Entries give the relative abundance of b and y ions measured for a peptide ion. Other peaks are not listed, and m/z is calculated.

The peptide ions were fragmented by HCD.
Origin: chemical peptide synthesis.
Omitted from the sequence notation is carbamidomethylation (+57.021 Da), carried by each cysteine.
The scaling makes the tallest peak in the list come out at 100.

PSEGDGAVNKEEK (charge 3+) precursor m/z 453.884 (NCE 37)
1046.5112/36.40[y10+]  874.4629/35.67[y8+]  817.4414/17.38[y7+]  746.4043/42.46[y6+]  647.3359/100.00[y5+]  614.2416/19.27[b7+]
543.2045/22.39[b6+]  533.2930/43.65[y4+]  523.7593/19.42[y10++]  486.1831/48.73[b5+]  437.7351/18.43[y8++]  405.1980/32.47[y3+]
373.7058/14.99[y6++]  276.1554/24.65[y2+]  185.0921/36.77[b2+]  147.1128/61.77[y1+]

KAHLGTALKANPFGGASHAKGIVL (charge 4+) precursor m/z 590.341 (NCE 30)
1009.5789/10.82[y11+]  811.4441/10.07[b17++]  792.4727/26.40[b8+]  783.9412/16.92[y16++]  744.0867/30.31[y23+++]  743.0868/61.27[b23+++]
720.4077/23.47[y22+++]  719.8937/17.13[y15++]  710.0640/63.62[b22+++]  684.3751/15.81[y14++]  679.3886/19.72[b7+]  675.3881/15.31[b13++]
672.3693/47.30[b21+++]  653.3621/13.48[b20+++]  637.0267/12.13[y20+++]  627.3537/41.17[y13++]  601.8538/7.52[b12++]  600.4079/8.52[y6+]
553.3275/47.95[b11++]  541.2985/17.25[b17+++]  522.9632/9.06[y16+++]  512.2878/5.70[b16+++]  507.3038/7.69[b5+]  496.3060/12.04[b10++]
488.6088/5.93[b15+++]  460.7874/10.51[b9++]  450.2823/17.04[b4+]  418.5715/7.89[y13+++]  412.7531/7.35[y8++]  401.5717/8.53[b12+++]
396.7400/13.30[b8++]  369.2371/10.93[y7++]  340.1979/6.20[b7++]  337.1983/17.59[b3+]  337.1978/17.59[y11+++]  254.1555/5.00[b5++]
231.1703/37.26[y2+]  200.1394/16.47[b2+]  132.1019/100.00[y1+]

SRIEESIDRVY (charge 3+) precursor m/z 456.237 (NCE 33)
930.4527/2.52[b8+]  881.4363/1.62[y7+]  815.4258/1.20[b7+]  752.3937/17.91[y6+]  702.3417/32.76[b6+]  665.3617/25.85[y5+]
615.3097/28.32[b5+]  552.2776/100.00[y4+]  543.7805/12.07[b9++]  486.2671/28.32[b4+]  437.2507/20.56[y3+]  376.7005/1.18[y6++]
357.2245/10.03[b3+]  351.6745/0.97[b6++]  333.1845/1.58[y5++]  281.1496/1.97[y2+]  244.1404/12.45[b2+]  243.6372/1.51[b4++]
182.0812/12.76[y1+]

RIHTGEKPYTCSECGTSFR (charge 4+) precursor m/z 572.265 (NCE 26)
943.3938/17.93[y8+]  889.8773/5.82[y15++]  888.8932/5.24[b15++]  860.3825/6.63[b14++]  856.3618/19.25[y7+]  822.4581/3.28[b7+]
780.3672/66.11[b13++]  727.3192/100.00[y6+]  715.8459/36.43[b12++]  694.3631/8.17[b6+]  672.3299/27.47[b11++]  626.6138/2.32[b16+++]
593.5873/2.05[y15+++]  592.3146/10.89[b10++]  573.9241/8.47[b14+++]  567.2885/98.00[y5+]  552.2159/3.12[y9++]  541.7907/7.46[b9++]
520.5806/49.24[b13+++]  510.2671/20.02[y4+]  508.2990/2.24[b4+]  477.5663/17.30[b12+++]  448.5557/15.06[b11+++]  428.6845/3.80[y7++]
411.7327/2.74[b7++]  409.2194/26.00[y3+]  407.2514/13.15[b3+]  395.2121/2.88[b10+++]  364.1632/26.15[y6++]  347.6852/2.09[b6++]
322.1874/5.28[y2+]  284.1479/2.23[y5++]  255.6372/3.84[y4++]  254.6532/2.42[b4++]  204.1293/3.17[b3++]  175.1190/4.05[y1+]

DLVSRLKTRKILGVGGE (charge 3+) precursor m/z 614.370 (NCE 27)
847.5254/46.97[b16++]  819.0147/41.33[b15++]  806.9965/18.16[y15++]  790.5040/72.85[b14++]  740.9697/15.65[b13++]  712.4590/17.75[b12++]
655.9170/11.94[b11++]  599.3749/6.87[b10++]  418.1932/7.31[y5+]  361.1718/7.07[y4+]  262.1034/30.69[y3+]  229.1183/25.07[b2+]
205.0819/22.62[y2+]  148.0604/100.00[y1+]

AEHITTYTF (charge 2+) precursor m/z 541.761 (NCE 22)
917.4363/56.25[b8+]  816.3887/22.41[b7+]  653.3253/7.17[b6+]  552.2776/4.13[b5+]  451.2299/4.46[b4+]  267.1339/31.67[y2+]
201.0870/2.43[b2+]  166.0863/100.00[y1+]

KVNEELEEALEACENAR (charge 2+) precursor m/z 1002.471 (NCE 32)
1875.8389/10.86[y16+]  1776.7705/30.54[y15+]  1662.7275/18.57[y14+]  1644.7422/5.31[b14+]  1533.6849/42.07[y13+]  1515.6996/6.07[b13+]
1404.6423/68.07[y12+]  1355.6689/2.61[b12+]  1291.5583/100.00[y11+]  1284.6318/7.60[b11+]  1162.5157/89.06[y10+]  1155.5892/11.30[b10+]
1042.5051/18.02[b9+]  1033.4731/94.09[y9+]  971.4680/16.49[b8+]  962.4360/73.97[y8+]  849.3519/71.68[y7+]  842.4254/20.13[b7+]
720.3093/80.42[y6+]  713.3828/21.19[b6+]  649.2722/29.66[y5+]  600.2988/21.47[b5+]  489.2416/10.97[y4+]  471.2562/13.98[b4+]
360.1990/23.73[y3+]  342.2136/11.79[b3+]  246.1561/8.66[y2+]  228.1707/11.11[b2+]  175.1190/25.44[y1+]

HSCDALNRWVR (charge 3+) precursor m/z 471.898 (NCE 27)
684.2770/0.51[b6+]  638.8144/100.00[y10++]  620.2880/4.56[b10++]  595.2984/28.03[y9++]  570.7538/2.35[b9++]  515.2831/2.72[y8++]
500.1558/11.37[b4+]  477.7141/2.05[b8++]  460.2667/1.68[y3+]  457.7696/39.97[y7++]  422.2510/0.40[y6++]  365.7090/0.34[y5++]
308.6875/0.64[y4++]  274.1874/0.64[y2+]  225.0982/9.22[b2+]  175.1190/7.70[y1+]

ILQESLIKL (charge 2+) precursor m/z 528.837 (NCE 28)
943.5823/32.28[y8+]  925.5717/1.18[b8+]  830.4982/100.00[y7+]  797.4767/8.04[b7+]  702.4396/29.61[y6+]  684.3926/12.52[b6+]
573.3970/13.62[y5+]  571.3086/10.95[b5+]  486.3650/3.56[y4+]  484.2766/3.54[b4+]  472.2948/13.68[y8++]  463.2895/2.75[b8++]
415.7527/16.92[y7++]  373.2809/8.15[y3+]  355.2340/10.49[b3+]  287.2021/0.26[y5++]  260.1969/34.69[y2+]  227.1754/41.21[b2+]
132.1019/3.19[y1+]

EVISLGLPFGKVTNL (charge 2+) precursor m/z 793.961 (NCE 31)
1358.8042/2.43[y13+]  1341.7777/4.03[b13+]  1245.7201/14.55[y12+]  1240.7300/5.80[b12+]  1158.6881/7.01[y11+]  1141.6616/1.74[b11+]
1045.6040/26.81[y10+]  988.5826/8.45[y9+]  875.4985/100.00[y8+]  778.4457/3.56[y7+]  712.4240/3.41[b7+]  671.3925/2.69[b13++]
631.3774/14.54[y6+]  599.3399/20.59[b6+]  574.3559/5.23[y5+]  542.3184/1.69[b5+]  494.7949/0.85[y9++]  438.2529/3.76[y8++]
429.2344/12.38[b4+]  347.1925/5.75[y3+]  342.2024/12.83[b3+]  246.1448/8.39[y2+]  229.1183/48.54[b2+]  132.1019/3.81[y1+]

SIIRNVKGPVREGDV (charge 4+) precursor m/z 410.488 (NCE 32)
868.5363/4.61[b8+]  828.4210/16.65[y8+]  811.5148/21.70[b7+]  771.3995/8.48[y7+]  683.4199/47.00[b6+]  675.4042/4.29[b12++]
674.3468/4.64[y6+]  584.3515/52.10[b5+]  575.2784/5.76[y5+]  507.9547/100.00[b14+++]  480.2757/19.96[y13+++]  469.6124/7.29[b13+++]
450.6053/5.20[b12+++]  434.7718/32.91[b8++]  386.2034/5.86[y7++]  201.1234/32.45[b2+]  118.0863/48.10[y1+]

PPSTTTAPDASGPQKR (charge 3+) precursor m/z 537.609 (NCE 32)
1026.5327/10.25[y10+]  955.4955/65.14[y9+]  868.4047/48.93[b9+]  858.4428/39.26[y8+]  757.3839/44.90[y15++]  743.4158/28.59[y7+]
708.8575/17.29[y14++]  672.3787/57.32[y6+]  656.3250/53.32[b7+]  614.8177/9.70[y12++]  585.3467/54.44[y5+]  528.3253/17.69[y4+]
513.7700/15.39[y10++]  478.2514/100.00[y9++]  372.2116/47.27[y7++]  336.6930/32.03[y6++]  293.1770/30.69[y5++]  282.1448/13.72[b3+]
264.6663/17.43[y4++]  195.1128/9.14[b2+]  175.1190/29.59[y1+]

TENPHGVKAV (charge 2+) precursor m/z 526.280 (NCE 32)
950.5054/6.41[y9+]  934.4741/3.87[b9+]  863.4370/13.54[b8+]  821.4628/26.81[y8+]  735.3420/25.90[b7+]  707.4199/66.85[y7+]
636.2736/14.47[b6+]  610.3671/44.68[y6+]  579.2521/11.97[b5+]  475.7563/9.20[y9++]  473.3082/27.71[y5+]  467.7407/28.69[b9++]
432.2221/11.79[b8++]  416.2867/4.56[y4+]  411.2350/23.83[y8++]  354.2136/17.08[y7++]  345.1405/25.02[b3+]  317.2183/25.24[y3+]
305.6872/40.50[y6++]  231.0975/100.00[b2+]  189.1234/32.52[y2+]  118.0863/17.86[y1+]

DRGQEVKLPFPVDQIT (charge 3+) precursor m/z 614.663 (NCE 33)
1170.6266/4.69[b10+]  1029.5615/0.80[y9+]  926.5054/11.62[b8+]  861.9623/4.01[b15++]  813.4213/8.69[b7+]  805.4203/43.58[b14++]
741.3910/34.11[b13++]  685.3264/31.30[b6+]  683.8775/37.79[b12++]  672.3563/4.72[y6+]  634.3433/3.59[b11++]  585.8170/100.00[b10++]
575.3035/0.58[y5+]  512.2827/7.12[b9++]  463.7563/10.85[b8++]  457.2154/4.26[b4+]  407.2143/0.63[b7++]  361.2082/0.70[y3+]
272.1353/2.46[b2+]  233.1496/12.71[y2+]  120.0655/35.57[y1+]